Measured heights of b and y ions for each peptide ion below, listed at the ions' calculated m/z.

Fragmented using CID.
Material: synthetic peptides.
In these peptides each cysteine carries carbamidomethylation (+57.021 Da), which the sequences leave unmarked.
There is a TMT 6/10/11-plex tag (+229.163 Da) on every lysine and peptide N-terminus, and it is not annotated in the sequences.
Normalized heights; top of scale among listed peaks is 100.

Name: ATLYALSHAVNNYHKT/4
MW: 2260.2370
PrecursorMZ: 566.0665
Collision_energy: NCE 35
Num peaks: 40
239.165 3 y2²⁺
301.207 5 b1
307.695 12 y3²⁺
389.226 3 y4²⁺
402.255 5 b2
438.237 44 y9³⁺
446.248 5 y5²⁺
467.247 41 y10³⁺
477.323 56 y2
503.269 17 y6²⁺
504.942 22 y11³⁺
515.339 76 b3
528.621 68 y12³⁺
543.811 47 b8²⁺
552.804 58 y7²⁺
579.329 37 b9²⁺
582.976 5 y13³⁺
588.322 80 y8²⁺
595.648 36 b14³⁺
614.382 100 y3
620.670 2 y14³⁺
628.864 10 b10²⁺
654.353 5 y15³⁺
656.852 78 y9²⁺
678.402 39 b4
685.885 25 b11²⁺
700.368 80 y10²⁺
714.734 8 b15³⁺
742.907 88 b12²⁺
749.440 66 b5
756.910 22 y11²⁺
777.446 3 y4
792.428 14 y12²⁺
824.438 61 b13²⁺
862.524 22 b6
873.960 3 y13²⁺
891.489 2 y5
949.556 25 b7
1005.531 3 y6
1104.600 3 y7

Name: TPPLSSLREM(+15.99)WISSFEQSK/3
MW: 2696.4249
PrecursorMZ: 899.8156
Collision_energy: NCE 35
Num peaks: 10
331.218 14 b1
376.276 7 y1
463.308 7 y2
591.366 14 y3
867.477 50 y5
872.469 64 b13²⁺
1041.541 14 y7
1054.040 14 b16²⁺
1161.586 7 b18²⁺
1184.114 100 y18²⁺

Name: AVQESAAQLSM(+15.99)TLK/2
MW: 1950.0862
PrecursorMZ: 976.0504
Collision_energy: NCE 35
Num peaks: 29
301.207 17 b1
376.276 81 y1
400.276 36 b2
489.360 30 y2
528.334 34 b3
590.407 30 y3
647.866 4 y10²⁺
657.377 100 b4
737.443 13 y4
744.409 55 b5
776.416 4 y12²⁺
815.446 53 b6
824.475 49 y5
825.950 13 y13²⁺
886.483 66 b7
937.559 45 y6
1014.542 72 b8
1065.618 32 y7
1127.626 74 b9
1136.655 32 y8
1207.692 21 y9
1214.658 32 b10
1294.724 43 y10
1361.693 9 b11
1423.766 21 y11
1462.741 15 b12
1551.825 32 y12
1575.825 30 b13
1650.893 13 y13

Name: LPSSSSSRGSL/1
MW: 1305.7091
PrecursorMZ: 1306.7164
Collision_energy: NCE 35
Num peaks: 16
432.257 3 y4
440.307 2 b2
519.289 6 y5
527.339 7 b3
606.321 11 y6
614.371 12 b4
693.353 12 y7
701.403 16 b5
780.385 19 y8
788.435 19 b6
867.417 2 y9
875.467 19 b7
964.469 83 y10
1031.568 100 b8
1088.590 23 b9
1175.622 72 b10

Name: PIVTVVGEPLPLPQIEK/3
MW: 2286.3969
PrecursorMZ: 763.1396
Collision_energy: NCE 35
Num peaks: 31
327.223 4 b1
376.276 27 y1
422.260 73 y5²⁺
440.307 9 b2
505.318 16 y2
527.329 100 y7²⁺
539.375 4 b3
583.871 2 y8²⁺
618.402 22 y3
632.397 97 y9²⁺
640.423 8 b4
696.919 16 y10²⁺
725.429 31 y11²⁺
739.492 26 b5
746.461 11 y4
774.964 3 y12²⁺
824.498 4 y13²⁺
838.560 27 b6
843.514 43 y5
875.022 7 y14²⁺
895.581 10 b7
924.556 13 y15²⁺
956.598 10 y6
981.098 2 y16²⁺
1024.624 67 b8
1053.651 60 y7
1121.677 1 b9
1166.735 1 y8
1234.761 42 b10
1263.787 10 y9
1444.898 12 b12

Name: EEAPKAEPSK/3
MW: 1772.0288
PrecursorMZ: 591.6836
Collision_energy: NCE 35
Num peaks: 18
345.205 1 y4²⁺
359.213 10 b1
376.276 11 y1
463.308 5 y2
488.255 19 b2
507.305 22 b5²⁺
542.824 34 b6²⁺
559.292 41 b3
560.361 78 y3
607.879 100 y7²⁺
643.398 29 y8²⁺
656.345 3 b4
689.403 7 y4
699.387 7 b9²⁺
707.919 21 y9²⁺
760.440 8 y5
1213.683 3 b7
1214.751 1 y7

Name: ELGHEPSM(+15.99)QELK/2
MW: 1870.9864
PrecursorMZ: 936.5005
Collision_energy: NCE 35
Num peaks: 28
359.213 13 b1
376.276 13 y1
472.297 14 b2
489.360 16 y2
490.768 2 y6²⁺
529.318 18 b3
618.402 5 y3
666.377 35 b4
672.345 2 y9²⁺
692.324 1 b10²⁺
700.856 1 y10²⁺
746.461 6 y4
748.866 2 b11²⁺
757.398 9 y11²⁺
795.420 100 b5
892.473 6 b6
893.496 4 y5
979.505 3 b7
980.528 2 y6
1077.581 65 y7
1126.540 2 b8
1206.624 13 y8
1254.599 2 b9
1343.683 5 y9
1383.641 8 b10
1400.704 9 y10
1496.725 7 b11
1513.788 5 y11

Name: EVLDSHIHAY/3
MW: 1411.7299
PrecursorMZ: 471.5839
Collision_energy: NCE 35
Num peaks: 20
182.081 24 y1
253.118 20 y2
320.664 11 y5²⁺
359.213 7 b1
364.180 100 y6²⁺
390.177 5 y3
421.693 4 y7²⁺
455.745 27 b6²⁺
458.281 18 b2
503.261 13 y4
512.287 13 b7²⁺
571.365 11 b3
580.817 67 b8²⁺
616.335 64 b9²⁺
640.320 4 y5
686.392 62 b4
727.352 4 y6
773.424 7 b5
842.379 4 y7
1023.567 9 b7

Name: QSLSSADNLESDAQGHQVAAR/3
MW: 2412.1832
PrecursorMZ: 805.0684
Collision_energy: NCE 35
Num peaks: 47
246.156 2 y2
272.664 2 y5²⁺
317.193 22 y3
341.193 6 y6²⁺
358.229 5 b1
369.704 6 y7²⁺
416.262 28 y4
433.733 9 y8²⁺
445.261 14 b2
469.252 37 y9²⁺
526.765 9 y10²⁺
544.320 41 y5
558.345 34 b3
570.281 48 y11²⁺
634.803 7 y12²⁺
645.377 31 b4
681.379 35 y6
691.345 14 y13²⁺
732.409 29 b5
738.401 100 y7
748.366 24 y14²⁺
841.398 3 y16²⁺
866.459 55 y8
884.914 5 y17²⁺
918.473 56 b7
928.430 9 y18²⁺
935.442 27 b16²⁺
937.496 29 y9
984.972 5 y19²⁺
999.472 55 b17²⁺
1028.488 11 y20²⁺
1032.516 51 b8
1049.006 56 b18²⁺
1052.523 25 y10
1084.525 24 b19²⁺
1120.043 28 b20²⁺
1139.555 62 y11
1145.600 24 b9
1268.598 31 y12
1274.643 24 b10
1361.675 9 b11
1381.682 6 y13
1476.702 17 b12
1495.725 1 y14
1547.739 5 b13
1675.797 6 b14
1732.819 1 b15

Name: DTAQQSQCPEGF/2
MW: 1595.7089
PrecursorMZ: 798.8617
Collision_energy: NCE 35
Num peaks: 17
345.197 7 b1
352.150 1 y3
446.245 5 b2
449.203 52 y4
517.282 10 b3
609.234 54 y5
645.341 17 b4
737.292 11 y6
773.399 36 b5
824.324 19 y7
860.431 10 b6
952.383 12 y8
988.490 76 b7
1080.442 8 y9
1148.520 100 b8
1151.479 7 y10
1252.526 5 y11

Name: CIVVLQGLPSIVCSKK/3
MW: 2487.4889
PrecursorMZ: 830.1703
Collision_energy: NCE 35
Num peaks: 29
376.276 43 y1
390.201 13 b1
490.802 32 y4²⁺
503.285 26 b2
540.336 15 y5²⁺
596.878 9 y6²⁺
602.353 28 b3
640.394 15 y7²⁺
688.920 83 y8²⁺
701.422 53 b4
733.534 15 y2
745.462 21 y9²⁺
773.973 47 y10²⁺
814.506 100 b5
820.566 60 y3
838.003 8 y11²⁺
894.544 30 y12²⁺
942.564 23 b6
944.079 38 y13²⁺
980.596 25 y4
993.613 43 y14²⁺
999.586 25 b7
1050.155 6 y15²⁺
1057.118 19 b15²⁺
1079.665 25 y5
1112.670 32 b8
1192.749 2 y6
1279.781 4 y7
1376.834 38 y8

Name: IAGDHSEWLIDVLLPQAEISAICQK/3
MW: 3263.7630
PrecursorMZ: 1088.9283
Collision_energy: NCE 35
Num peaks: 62
343.254 2 b1
376.276 6 y1
405.719 1 b6²⁺
414.291 1 b2
424.747 1 y5²⁺
470.240 4 b7²⁺
471.313 2 b3
504.334 4 y2
524.805 1 y7²⁺
563.280 13 b8²⁺
586.340 4 b4
589.326 1 y8²⁺
619.822 27 b9²⁺
664.365 18 y3
676.364 19 b10²⁺
688.874 2 y10²⁺
723.399 3 b5
733.878 100 b11²⁺
737.400 24 y11²⁺
777.449 17 y4
783.412 98 b12²⁺
793.942 5 y12²⁺
810.431 5 b6
839.954 80 b13²⁺
848.486 16 y5
850.484 3 y13²⁺
896.496 30 b14²⁺
900.019 2 y14²⁺
935.518 28 y6
939.473 5 b7
945.022 3 b15²⁺
957.532 3 y15²⁺
1009.051 3 b16²⁺
1014.074 2 y16²⁺
1044.570 12 b17²⁺
1048.602 14 y7
1070.616 5 y17²⁺
1109.091 9 b18²⁺
1125.553 4 b8
1163.656 1 y18²⁺
1165.633 16 b19²⁺
1177.645 10 y8
1209.149 8 b20²⁺
1238.637 4 b9
1244.668 5 b21²⁺
1248.682 7 y9
1271.693 1 y20²⁺
1301.210 17 b22²⁺
1340.223 1 y21²⁺
1351.721 4 b10
1376.740 2 y10
1381.225 2 b23²⁺
1397.736 2 y22²⁺
1426.247 1 y23²⁺
1445.255 8 b24²⁺
1466.748 2 b11
1473.793 69 y11
1565.816 3 b12
1586.877 6 y12
1678.900 5 b13
1699.961 3 y13
1791.984 19 b14

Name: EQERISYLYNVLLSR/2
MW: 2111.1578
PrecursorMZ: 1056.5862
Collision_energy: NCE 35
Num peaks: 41
359.213 9 b1
375.235 4 y3
487.271 11 b2
488.319 5 y4
489.293 7 y8²⁺
568.301 2 b7²⁺
570.824 4 y9²⁺
587.388 5 y5
614.340 4 y10²⁺
616.314 23 b3
624.843 4 b8²⁺
670.882 4 y11²⁺
701.430 5 y6
706.375 9 b9²⁺
748.933 36 y12²⁺
763.396 55 b10²⁺
772.415 18 b4
812.930 36 b11²⁺
813.454 39 y13²⁺
864.494 11 y7
869.472 86 b12²⁺
877.483 100 y14²⁺
885.499 12 b5
926.014 27 b13²⁺
969.530 41 b14²⁺
972.531 20 b6
977.578 30 y8
1135.594 7 b7
1140.641 7 y9
1227.673 21 y10
1248.679 11 b8
1340.757 25 y11
1411.742 9 b9
1496.858 14 y12
1525.785 5 b10
1624.853 11 b11
1625.901 7 y13
1737.937 16 b12
1753.960 2 y14
1851.021 5 b13
1938.053 16 b14

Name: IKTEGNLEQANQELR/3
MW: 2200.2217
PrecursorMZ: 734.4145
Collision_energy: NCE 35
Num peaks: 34
288.203 40 y2
343.254 6 b1
350.760 9 b2²⁺
401.284 10 b3²⁺
417.246 5 y3
465.805 51 b4²⁺
494.316 15 b5²⁺
545.304 8 y4
551.337 73 b6²⁺
607.810 49 y10²⁺
659.347 31 y5
672.400 79 b8²⁺
700.512 5 b2
730.384 5 y6
736.430 6 b9²⁺
771.948 26 b10²⁺
801.560 1 b3
828.970 18 b11²⁺
858.443 51 y7
892.999 29 b12²⁺
929.995 15 y14²⁺
930.602 33 b4
957.520 100 b13²⁺
987.485 56 y8
1014.062 26 b14²⁺
1100.569 12 y9
1101.667 14 b6
1214.612 9 y10
1271.634 21 y11
1343.793 8 b8
1400.676 3 y12
1471.852 3 b9
1501.724 4 y13
1542.889 1 b10